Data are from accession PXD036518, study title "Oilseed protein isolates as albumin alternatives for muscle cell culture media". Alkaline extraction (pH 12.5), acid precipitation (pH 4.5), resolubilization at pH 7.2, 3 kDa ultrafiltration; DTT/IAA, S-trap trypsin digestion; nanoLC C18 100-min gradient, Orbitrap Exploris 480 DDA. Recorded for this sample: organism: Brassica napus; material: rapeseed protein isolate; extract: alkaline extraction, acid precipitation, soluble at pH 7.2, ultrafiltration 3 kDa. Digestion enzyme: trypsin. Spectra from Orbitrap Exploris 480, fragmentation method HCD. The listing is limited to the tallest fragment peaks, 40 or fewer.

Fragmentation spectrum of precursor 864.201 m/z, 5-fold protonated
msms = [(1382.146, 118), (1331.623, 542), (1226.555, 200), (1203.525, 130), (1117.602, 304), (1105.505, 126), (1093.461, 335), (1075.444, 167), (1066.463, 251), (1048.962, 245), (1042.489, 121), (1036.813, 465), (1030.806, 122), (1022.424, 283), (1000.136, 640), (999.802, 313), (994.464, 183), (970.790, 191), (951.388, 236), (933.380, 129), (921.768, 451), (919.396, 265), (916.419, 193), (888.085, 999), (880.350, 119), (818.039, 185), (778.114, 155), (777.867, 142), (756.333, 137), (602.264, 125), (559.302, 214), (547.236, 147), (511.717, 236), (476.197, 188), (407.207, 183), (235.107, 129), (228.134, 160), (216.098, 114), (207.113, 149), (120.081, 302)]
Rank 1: MGTSMVDSAAAAVQSFTPINQIHQHLC[Carbamidomethyl]AFHFYAYDMTR
How sure: 0.90
Lower-ranked matches: none in contention
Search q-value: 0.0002 | Precursor neutral mass: 4315.969 Da | Order not shown by the fragments: M1-A9, P18-I19, N20-Q21, H23-F29, A33-D35, M36-R38
Identified fragments: 120.081 -> Imm-F, 207.113 -> int. SF-CO, 216.098 -> int. QS, 228.134 -> int. VQ, 235.107 -> int. SF, 407.207 -> y3, 602.264 -> y9^2, 756.333 -> y6, 818.039 -> y19^3, 880.350 -> b9, 888.085 -> y21^3, 919.396 -> y7, 921.768 -> y22^3, 933.380 -> b10-H2O, 951.388 -> b10, 970.790 -> y23^3, 999.802 -> y24^3, 1000.136 -> y24^3 13C, 1022.424 -> b11, 1042.489 -> y25^3, 1048.962 -> y16^2, 1066.463 -> y8, 1075.444 -> b12-H2O, 1093.461 -> b12, 1105.505 -> y17^2, 1203.525 -> y9, 1226.555 -> y19^2, 1331.623 -> y21^2, 1382.146 -> y22^2